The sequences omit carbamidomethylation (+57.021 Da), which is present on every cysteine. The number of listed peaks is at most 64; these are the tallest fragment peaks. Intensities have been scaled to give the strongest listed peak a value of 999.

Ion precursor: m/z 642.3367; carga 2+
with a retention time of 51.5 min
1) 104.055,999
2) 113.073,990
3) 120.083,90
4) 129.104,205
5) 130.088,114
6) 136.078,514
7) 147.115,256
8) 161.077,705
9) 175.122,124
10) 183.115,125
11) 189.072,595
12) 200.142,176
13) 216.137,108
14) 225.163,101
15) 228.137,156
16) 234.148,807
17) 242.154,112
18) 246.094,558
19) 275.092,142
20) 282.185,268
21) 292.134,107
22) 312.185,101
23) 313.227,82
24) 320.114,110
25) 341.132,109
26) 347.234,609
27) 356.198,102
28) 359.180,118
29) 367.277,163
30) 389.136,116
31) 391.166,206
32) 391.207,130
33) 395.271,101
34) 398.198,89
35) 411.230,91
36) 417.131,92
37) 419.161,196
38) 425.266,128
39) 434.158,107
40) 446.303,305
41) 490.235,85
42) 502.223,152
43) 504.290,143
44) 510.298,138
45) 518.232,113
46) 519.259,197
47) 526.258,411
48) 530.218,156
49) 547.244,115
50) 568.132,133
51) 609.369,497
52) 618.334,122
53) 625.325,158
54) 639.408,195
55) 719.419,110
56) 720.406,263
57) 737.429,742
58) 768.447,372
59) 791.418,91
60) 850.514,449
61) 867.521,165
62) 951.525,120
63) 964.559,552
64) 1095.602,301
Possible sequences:
1. GMMNIQYVISK (99%)
Modified residues: none | Calculated monoisotopic mass: 1282.6414 Da | Bonds covered: 9 of 10 | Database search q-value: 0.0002 | Order not shown by the fragments: G1-M2
Marked peaks:
1) 104.055,999 imm M
2) 113.073,990 none
3) 120.083,90 none
4) 129.104,205 y1-H2O
5) 130.088,114 y1-NH3
6) 136.078,514 imm Y
7) 147.115,256 y1
8) 161.077,705 a2
9) 175.122,124 none
10) 183.115,125 none
11) 189.072,595 b2
12) 200.142,176 NI-CO internal
13) 216.137,108 y2-H2O
14) 225.163,101 none
15) 228.137,156 NI internal
16) 234.148,807 y2
17) 242.154,112 IQ internal
18) 246.094,558 MN internal
19) 275.092,142 none
20) 282.185,268 none
21) 292.134,107 QY internal
22) 312.185,101 none
23) 313.227,82 none
24) 320.114,110 b3
25) 341.132,109 none
26) 347.234,609 y3
27) 356.198,102 NIQ internal
28) 359.180,118 MNI internal
29) 367.277,163 none
30) 389.136,116 none
31) 391.166,206 none
32) 391.207,130 none
33) 395.271,101 none
34) 398.198,89 none
35) 411.230,91 none
36) 417.131,92 b4-NH3
37) 419.161,196 none
38) 425.266,128 none
39) 434.158,107 b4
40) 446.303,305 y4
41) 490.235,85 none
42) 502.223,152 none
43) 504.290,143 IQYV internal
44) 510.298,138 none
45) 518.232,113 none
46) 519.259,197 none
47) 526.258,411 none
48) 530.218,156 b5-NH3
49) 547.244,115 b5
50) 568.132,133 none
51) 609.369,497 y5
52) 618.334,122 none
53) 625.325,158 none
54) 639.408,195 none
55) 719.419,110 y6-H2O
56) 720.406,263 y6-NH3
57) 737.429,742 y6
58) 768.447,372 none
59) 791.418,91 none
60) 850.514,449 y7
61) 867.521,165 none
62) 951.525,120 none
63) 964.559,552 y8
64) 1095.602,301 y9

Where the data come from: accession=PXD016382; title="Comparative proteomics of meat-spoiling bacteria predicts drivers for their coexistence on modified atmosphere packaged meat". Sample conditions: material: bacterial cells; medium: meat simulation medium; time: exponential growth phase. Peptides were generated by digestion with trypsin. The instrument was Q Exactive HF-X, and the fragmentation method was HCD.